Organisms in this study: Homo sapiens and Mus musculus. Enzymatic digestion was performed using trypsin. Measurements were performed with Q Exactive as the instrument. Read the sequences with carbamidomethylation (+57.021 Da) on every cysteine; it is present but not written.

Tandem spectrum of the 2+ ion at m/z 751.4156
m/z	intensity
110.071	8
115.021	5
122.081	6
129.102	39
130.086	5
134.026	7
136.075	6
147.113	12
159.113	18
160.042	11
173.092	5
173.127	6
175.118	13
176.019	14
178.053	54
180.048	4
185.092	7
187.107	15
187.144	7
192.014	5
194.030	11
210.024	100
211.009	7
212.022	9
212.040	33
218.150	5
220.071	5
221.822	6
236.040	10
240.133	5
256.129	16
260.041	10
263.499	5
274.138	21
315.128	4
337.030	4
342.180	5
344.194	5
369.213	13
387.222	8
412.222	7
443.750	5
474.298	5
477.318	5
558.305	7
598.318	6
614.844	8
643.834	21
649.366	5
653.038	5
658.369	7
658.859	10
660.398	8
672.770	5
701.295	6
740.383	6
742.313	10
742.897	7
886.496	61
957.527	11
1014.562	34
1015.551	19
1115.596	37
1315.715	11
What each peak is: 147.11 y1 +K, 218.15 y2 +A, 474.30 y4 +QK, 660.40 y6 +SV, 886.50 y8 +PE, 443.75 y8^2, 957.53 y9 +A, 1014.56 y10 +G, 1115.60 y11 +T, 558.31 y11^2, 614.84 y12^2 +L, 1315.72 y13 +S, 658.37 y13^2, 187.11 b2 +SV, 274.14 b3 +S, 387.22 b4 +L, 129.10 y1-H2O, 130.09 y1-NH3, 649.37 y13-H2O^2, 256.13 b3-H2O, 369.21 b4-H2O, 598.32 b7-H2O, 159.11 a2, 742.90 prec-NH3^2
Suggested sequence: SVSLTGAPESVQKAK
ID confidence: 0.99
Modified residues: none
Calculated mass: 1500.8148 Da
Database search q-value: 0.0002
Precursor neutral mass: 1500.817 Da